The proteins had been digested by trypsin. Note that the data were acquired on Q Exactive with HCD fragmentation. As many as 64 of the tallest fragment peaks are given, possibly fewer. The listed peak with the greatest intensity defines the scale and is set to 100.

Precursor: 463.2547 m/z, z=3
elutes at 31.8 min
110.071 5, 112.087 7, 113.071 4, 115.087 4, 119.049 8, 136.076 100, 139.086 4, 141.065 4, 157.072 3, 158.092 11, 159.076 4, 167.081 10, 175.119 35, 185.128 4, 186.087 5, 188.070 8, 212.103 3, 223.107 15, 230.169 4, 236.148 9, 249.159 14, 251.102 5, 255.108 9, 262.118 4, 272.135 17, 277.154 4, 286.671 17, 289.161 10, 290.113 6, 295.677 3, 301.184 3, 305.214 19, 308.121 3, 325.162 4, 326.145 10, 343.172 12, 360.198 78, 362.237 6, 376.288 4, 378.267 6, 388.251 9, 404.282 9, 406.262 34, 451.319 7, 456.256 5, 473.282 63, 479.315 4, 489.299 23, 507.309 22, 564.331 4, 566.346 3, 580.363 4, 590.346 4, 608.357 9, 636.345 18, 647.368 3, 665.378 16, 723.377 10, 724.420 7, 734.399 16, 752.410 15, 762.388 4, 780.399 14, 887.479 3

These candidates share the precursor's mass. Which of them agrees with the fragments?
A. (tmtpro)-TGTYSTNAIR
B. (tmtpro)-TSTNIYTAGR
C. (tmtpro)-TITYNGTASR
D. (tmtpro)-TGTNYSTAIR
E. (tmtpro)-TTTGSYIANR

(tmtpro)-TTTGSYIANR, choice E. Matched ions (b and y): 4 for A, 2 for B, 2 for C, 3 for D and 12 for E.

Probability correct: 0.99
Annotation: 112.087 -> imm. R-17 | 136.076 -> imm. Y | 141.065 -> internal TG-18 | 158.092 -> y1-17 | 159.076 -> internal TG | 175.119 -> y1 | 185.128 -> internal IA | 186.087 -> internal AN | 223.107 -> internal SY-28 | 249.159 -> internal YI-28 | 251.102 -> internal SY | 272.135 -> y2-17 | 277.154 -> internal YI | 289.161 -> y2 | 290.113 -> internal GSY-18 | 305.214 -> tag ion | 308.121 -> internal GSY | 343.172 -> y3-17 | 360.198 -> y3 | 378.267 -> a1 | 406.262 -> b1 | 456.256 -> y4-17 | 473.282 -> y4 | 479.315 -> a2 | 489.299 -> b2-18 | 507.309 -> b2 | 580.363 -> a3 | 590.346 -> b3-18 | 608.357 -> b3 | 636.345 -> y5 | 647.368 -> b4-18 | 665.378 -> b4 | 723.377 -> y6 | 724.420 -> a5 | 734.399 -> b5-18 | 752.410 -> b5 | 762.388 -> y7-18 | 780.399 -> y7